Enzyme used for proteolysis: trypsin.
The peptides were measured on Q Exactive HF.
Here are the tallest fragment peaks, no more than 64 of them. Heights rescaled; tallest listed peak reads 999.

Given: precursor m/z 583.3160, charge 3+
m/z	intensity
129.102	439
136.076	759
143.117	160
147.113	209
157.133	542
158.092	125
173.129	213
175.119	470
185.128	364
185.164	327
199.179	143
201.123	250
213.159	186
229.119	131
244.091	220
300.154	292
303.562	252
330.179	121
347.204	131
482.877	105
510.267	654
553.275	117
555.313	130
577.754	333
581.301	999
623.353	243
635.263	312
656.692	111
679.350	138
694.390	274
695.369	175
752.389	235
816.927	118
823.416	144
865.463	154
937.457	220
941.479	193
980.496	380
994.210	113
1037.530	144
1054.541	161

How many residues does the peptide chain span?
16 amino acid residues.

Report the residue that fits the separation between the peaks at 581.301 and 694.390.
The gap amounts to 113.089; the matching residue is leucine or isoleucine (L/I) at residue mass 113.084.

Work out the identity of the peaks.
581.301: y5; 136.076: immonium Y; 510.267: y4; 157.133: LA-CO internal; 175.119: y1; 185.128: LA internal; 185.164: a2; 694.390: y6; 201.123: SL internal; 244.091: NE internal; 937.457: y8; 173.129: SL-CO internal; 213.159: b2; 695.369: b7-NH3; 1054.541: b10; 823.416: y7; 1037.530: b10-NH3; 347.204: y3; 158.092: y1-NH3; 330.179: y3-NH3

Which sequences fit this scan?
VIGNQSLVNELAYTAR
P(correct): 0.99
Could also be: n/a

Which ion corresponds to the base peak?
It is y5 at m/z 581.301: the last 5 residues (AYTAR), charge 1+.

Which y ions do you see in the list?
y1, y3, y4, y5, y6, y7 and y8.

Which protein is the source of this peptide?
Delta(3,5)-Delta(2,4)-dienoyl-CoA isomerase, mitochondrial (ECH1, A0A3Q1LZE5), residues 279 to 294; number of other genes with the same peptide: 1.

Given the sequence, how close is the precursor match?
The theoretical m/z is 583.3161, which gives an error of -0.2 ppm.